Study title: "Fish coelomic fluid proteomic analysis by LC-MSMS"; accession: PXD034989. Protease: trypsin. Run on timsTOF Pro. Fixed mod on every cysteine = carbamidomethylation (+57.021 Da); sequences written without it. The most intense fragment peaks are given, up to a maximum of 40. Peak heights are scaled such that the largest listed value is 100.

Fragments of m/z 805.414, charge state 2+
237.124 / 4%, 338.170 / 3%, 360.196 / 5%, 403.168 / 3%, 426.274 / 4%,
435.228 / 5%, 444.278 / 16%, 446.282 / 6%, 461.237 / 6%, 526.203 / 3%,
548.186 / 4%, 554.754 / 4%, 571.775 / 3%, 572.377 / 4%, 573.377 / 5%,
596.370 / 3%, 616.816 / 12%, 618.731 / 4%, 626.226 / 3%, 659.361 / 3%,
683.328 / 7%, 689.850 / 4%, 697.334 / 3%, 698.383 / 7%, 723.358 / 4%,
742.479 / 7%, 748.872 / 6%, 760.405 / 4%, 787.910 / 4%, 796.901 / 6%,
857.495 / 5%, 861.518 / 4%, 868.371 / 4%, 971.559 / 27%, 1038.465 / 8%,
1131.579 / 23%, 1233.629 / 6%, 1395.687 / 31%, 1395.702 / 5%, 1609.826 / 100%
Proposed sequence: LTYTCNDGLKPTVK
Assignment confidence: 0.99
Modified residues: only the fixed ones
Elemental formula: C70H116N18O23S
Calculated mass: 1608.8181 Da
Explained intensity: 72%
Backbone bonds with an ion: 9 of 13
Source protein: Complement factor H-like (LOC116046164, A0A8C9X943)
Order not shown by the fragments: G8-L9, P11-K14
Explained peaks: 444.278 [y4], 572.377 [y5], 742.479 [y7], 857.495 [y8], 971.559 [y9], 1131.579 [y10], 616.816 [y11++], 1395.687 [y12], 748.872 [y13++], 1038.465 [b9], 426.274 [y4-H2O], 360.196 [b3-H2O], 461.237 [b4-H2O], 723.358 [b13-H2O++], 796.901 [precursor-NH3++], 1609.826 [precursor]